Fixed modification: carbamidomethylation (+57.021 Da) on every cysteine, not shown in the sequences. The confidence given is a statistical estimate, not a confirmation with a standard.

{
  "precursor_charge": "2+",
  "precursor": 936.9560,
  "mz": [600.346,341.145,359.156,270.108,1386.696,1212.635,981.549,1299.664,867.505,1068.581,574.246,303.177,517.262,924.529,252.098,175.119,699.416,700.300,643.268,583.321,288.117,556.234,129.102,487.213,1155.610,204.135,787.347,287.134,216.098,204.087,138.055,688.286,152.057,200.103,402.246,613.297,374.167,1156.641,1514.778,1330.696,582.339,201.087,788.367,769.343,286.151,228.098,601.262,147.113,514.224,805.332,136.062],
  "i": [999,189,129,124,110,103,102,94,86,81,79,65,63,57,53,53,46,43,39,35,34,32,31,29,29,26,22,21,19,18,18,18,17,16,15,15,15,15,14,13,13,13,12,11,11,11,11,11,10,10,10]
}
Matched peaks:
y1 175.119
y2 303.177
y3 402.246
y5 600.346
y6 699.416
y8 867.505
y9 924.529
y10 981.549
y11 1068.581
y12 1155.610
y13 1212.635
y14 1299.664
y15 1386.696
b2 201.087
b3 288.117
b4 359.156
b5 487.213
b6 574.246
b9 805.332
y2-NH3 286.151
y5-H2O 582.339
y5-NH3 583.321
b3-H2O 270.108
b4-H2O 341.145
b6-H2O 556.234
b7-H2O 643.268
int(AQ) 200.103
int(QS) 216.098
int(SAQ) 287.134
int(SSAQ) 374.167
Sequence: (ac)-ASSAQSSGSSGGPAVPTVQR (prob. 99%)
Modifications: acetylation on the N-terminus
Molecular formula: C75H125N25O31
Calculated monoisotopic mass: 1871.8973 Da
Precursor error: +0.1 ppm
Matched intensity: 86%
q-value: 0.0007
Protein match: Staphylococcal nuclease domain-containing protein 1 (Snd1, Q78PY7)
Residues: 2-21
Organism: Mus musculus
Observed mass: 1871.897 Da

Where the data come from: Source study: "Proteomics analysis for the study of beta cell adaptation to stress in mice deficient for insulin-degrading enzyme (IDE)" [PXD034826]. Biological source: Mus musculus. Sample details: strain: NOD; material: pancreatic islets. Digestion enzyme: trypsin. MS used: timsTOF. Fragments with a clear isotope pattern were recalculated as singly charged ions.